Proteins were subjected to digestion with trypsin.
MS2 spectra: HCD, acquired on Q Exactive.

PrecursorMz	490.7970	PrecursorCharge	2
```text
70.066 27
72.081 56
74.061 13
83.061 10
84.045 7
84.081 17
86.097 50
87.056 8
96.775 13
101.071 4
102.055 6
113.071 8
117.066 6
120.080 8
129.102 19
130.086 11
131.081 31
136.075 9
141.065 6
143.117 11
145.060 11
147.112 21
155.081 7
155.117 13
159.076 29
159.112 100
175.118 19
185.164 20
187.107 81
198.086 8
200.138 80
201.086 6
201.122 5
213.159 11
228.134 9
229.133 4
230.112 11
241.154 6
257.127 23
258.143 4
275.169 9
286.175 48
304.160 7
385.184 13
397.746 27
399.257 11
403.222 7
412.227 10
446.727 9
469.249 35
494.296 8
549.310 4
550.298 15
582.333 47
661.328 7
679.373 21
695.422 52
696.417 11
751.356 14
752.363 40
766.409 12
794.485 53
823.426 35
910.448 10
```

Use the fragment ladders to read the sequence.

The neutral mass of the precursor (m/z 490.7970, 2+) is 979.579 Da.

The y series goes from the C-terminus, and its starting value is water plus a proton (19.018):
y1 147.112: +128.094 = K
y2 275.169: +128.057 = Q
y3 412.227: +137.058 = H
y4 469.249: +57.022 = G
y5 582.333: +113.084 = L/I
y6 695.422: +113.089 = L/I
y7 794.485: +99.063 = V
Final y -> MH+: 186.10 = a gap consistent with S + V

Beginning at a proton (1.007), read the b ions from the N-terminus:
b2 187.107: +186.100 = a gap consistent with S + V
b3 286.175: +99.068 = V
b4 399.257: +113.082 = L/I

That gives [186.100]VLLGHQK; these steps do not settle the rest. Leu and Ile weigh the same, so both are written L.

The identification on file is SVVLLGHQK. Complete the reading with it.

186.100: SV, 186.100 by calculation
The peptide's calculated mass is 979.581 Da.

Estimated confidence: 99%
Peak annotations: 147.112 [y1+] | 275.169 [y2+] | 412.227 [y3+] | 469.249 [y4+] | 582.333 [y5+] | 695.422 [y6+] | 794.485 [y7+] | 397.746 [y7++] | 187.107 [b2+] | 286.175 [b3+] | 399.257 [b4+] | 129.102 [y1-H2O+] | 130.086 [y1-NH3+] | 258.143 [y2-NH3+] | 159.112 [a2+] | 185.164 [int VL-CO] | 213.159 [int VL] | 72.081 [imm. V] | 84.045 [imm. Q-NH3] | 84.081 [imm. K-NH3] | 86.097 [imm. L/I] | 101.071 [imm. Q]